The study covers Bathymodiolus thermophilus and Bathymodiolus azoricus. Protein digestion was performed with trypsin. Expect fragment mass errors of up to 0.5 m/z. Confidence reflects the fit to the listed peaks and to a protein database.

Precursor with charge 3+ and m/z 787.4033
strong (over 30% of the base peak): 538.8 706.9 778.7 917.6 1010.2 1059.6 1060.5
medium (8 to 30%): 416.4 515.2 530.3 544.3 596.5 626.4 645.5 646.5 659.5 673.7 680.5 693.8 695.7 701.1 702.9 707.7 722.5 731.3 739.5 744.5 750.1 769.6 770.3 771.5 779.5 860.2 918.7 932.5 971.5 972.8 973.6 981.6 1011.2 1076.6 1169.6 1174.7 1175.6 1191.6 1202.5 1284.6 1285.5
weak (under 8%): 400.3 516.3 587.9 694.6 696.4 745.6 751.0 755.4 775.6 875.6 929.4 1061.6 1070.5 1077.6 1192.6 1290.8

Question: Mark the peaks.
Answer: {"416.4": "y4", "875.6": "y8", "932.5": "y9", "1076.6": "y11", "538.8": "y11^2", "1191.6": "y12", "596.5": "y12^2", "1290.8": "y13", "695.7": "y14^2", "860.2": "y17^2", "917.6": "y18^2", "981.6": "y19^2", "1010.2": "y20^2", "1059.6": "y21^2", "706.9": "y21^3", "750.1": "y22^3", "971.5": "b9", "1070.5": "b10", "1169.6": "b11", "1284.6": "b12", "770.3": "y7-H2O", "1077.6": "y11 isotope", "1192.6": "y12 isotope"}

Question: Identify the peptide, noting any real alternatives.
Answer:
#1 IEVGKDETVVVDGSGSKEDIAGR | 0.99

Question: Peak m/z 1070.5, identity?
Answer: The peak at m/z 1070.5 comes from b10, that is, the first 10 residues (IEVGKDETVV), charge 1+.